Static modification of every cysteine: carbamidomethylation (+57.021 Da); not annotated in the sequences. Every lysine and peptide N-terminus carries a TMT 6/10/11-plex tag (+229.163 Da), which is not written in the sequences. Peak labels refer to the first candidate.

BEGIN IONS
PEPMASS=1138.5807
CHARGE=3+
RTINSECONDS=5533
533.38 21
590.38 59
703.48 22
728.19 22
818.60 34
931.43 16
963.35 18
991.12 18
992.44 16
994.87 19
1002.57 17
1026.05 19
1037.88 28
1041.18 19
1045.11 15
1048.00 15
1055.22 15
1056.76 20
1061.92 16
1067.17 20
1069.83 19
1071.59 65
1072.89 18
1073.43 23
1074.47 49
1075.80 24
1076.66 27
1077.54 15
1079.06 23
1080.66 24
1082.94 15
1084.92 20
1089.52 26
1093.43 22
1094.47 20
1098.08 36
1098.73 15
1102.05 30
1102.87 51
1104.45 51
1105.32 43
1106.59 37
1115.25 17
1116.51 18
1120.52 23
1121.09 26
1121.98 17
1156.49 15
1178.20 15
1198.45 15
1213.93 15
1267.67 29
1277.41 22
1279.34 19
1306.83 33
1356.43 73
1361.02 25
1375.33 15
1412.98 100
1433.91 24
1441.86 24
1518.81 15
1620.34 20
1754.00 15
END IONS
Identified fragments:
- 533.38: y5
- 590.38: y6
- 703.48: y7
- 931.43: y9
- 991.12: b16²⁺
- 1048.00: b17²⁺
- 1071.59: b8
- 1074.47: y19²⁺
- 1104.45: b18²⁺
- 1178.20: b19²⁺
- 1267.67: b10
- 1306.83: b21²⁺
- 1356.43: b22²⁺
- 1412.98: b23²⁺
- 1433.91: y13
- 1620.34: b28²⁺
Call: SNPEATNQPVTEQEILNLFQEVIGGDSVR (probable)
Modified residues: only the fixed ones
Share of listed intensity explained: 37%
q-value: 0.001
Protein: Integrator complex subunit 2 (Ints2, Q80UK8)
Protein positions: 603-631
Observed mass: 3412.720 Da
Residues whose order the peaks leave open: S1-Q8, P9-V10, T11-L16, G25-V28

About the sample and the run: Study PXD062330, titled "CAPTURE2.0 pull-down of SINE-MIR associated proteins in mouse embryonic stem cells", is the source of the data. Organism: Mus musculus. Experimental condition: strain: embryonic stem cells; material: cells; extract: CAPTURE2.0 biotin pull-down (biotinylated dCas9 with MIR-targeting sgRNAs). Proteolytic enzyme: trypsin. Peptides were fragmented with CID and the spectra were recorded on Orbitrap Eclipse. Fragment m/z values are accurate only to about 0.5.